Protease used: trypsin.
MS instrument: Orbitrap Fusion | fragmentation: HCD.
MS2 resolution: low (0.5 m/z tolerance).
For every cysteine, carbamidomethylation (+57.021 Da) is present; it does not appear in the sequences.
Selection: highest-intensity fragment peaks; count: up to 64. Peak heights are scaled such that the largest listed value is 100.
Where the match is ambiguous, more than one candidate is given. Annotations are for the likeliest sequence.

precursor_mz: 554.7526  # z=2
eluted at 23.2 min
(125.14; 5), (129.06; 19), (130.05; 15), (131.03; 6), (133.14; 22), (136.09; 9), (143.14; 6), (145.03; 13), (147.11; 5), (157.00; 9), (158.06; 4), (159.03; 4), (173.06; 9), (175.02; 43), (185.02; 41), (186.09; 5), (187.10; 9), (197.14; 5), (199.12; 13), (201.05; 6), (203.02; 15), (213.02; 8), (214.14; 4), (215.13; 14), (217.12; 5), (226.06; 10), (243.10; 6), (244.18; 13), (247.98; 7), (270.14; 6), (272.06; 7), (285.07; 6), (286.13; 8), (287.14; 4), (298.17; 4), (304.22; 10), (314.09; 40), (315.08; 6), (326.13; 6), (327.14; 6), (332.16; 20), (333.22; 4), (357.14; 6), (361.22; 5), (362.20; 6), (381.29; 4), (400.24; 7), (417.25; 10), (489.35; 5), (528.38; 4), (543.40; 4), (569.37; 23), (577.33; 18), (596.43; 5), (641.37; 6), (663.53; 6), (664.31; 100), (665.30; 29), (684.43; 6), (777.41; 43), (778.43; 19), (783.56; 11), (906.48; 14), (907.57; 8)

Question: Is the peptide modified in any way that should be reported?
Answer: No, nothing to report.

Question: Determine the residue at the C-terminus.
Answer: R, that is, arginine.

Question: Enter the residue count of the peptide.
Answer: It has 9 residues.

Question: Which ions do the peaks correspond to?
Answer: y2 (304.22), y3 (417.25), y4 (577.33), y5 (664.31), y6 (777.41), y7 (906.48), b2 (203.02), b3 (332.16), y2-H2O (286.13), y3-NH3 (400.24), b2-H2O (185.02), b3-H2O (314.09), a2 or y1 (175.02), y5 M+1 (665.30), y6 M+1 (778.43), y7 M+1 (907.57)

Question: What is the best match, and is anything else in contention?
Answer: DSEISCLER (very high, 99%)

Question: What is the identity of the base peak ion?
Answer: m/z 664.31 is y5: the last 5 residues (SCLER), charge 1+.

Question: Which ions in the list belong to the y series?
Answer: y2, y3, y4, y5, y6 and y7.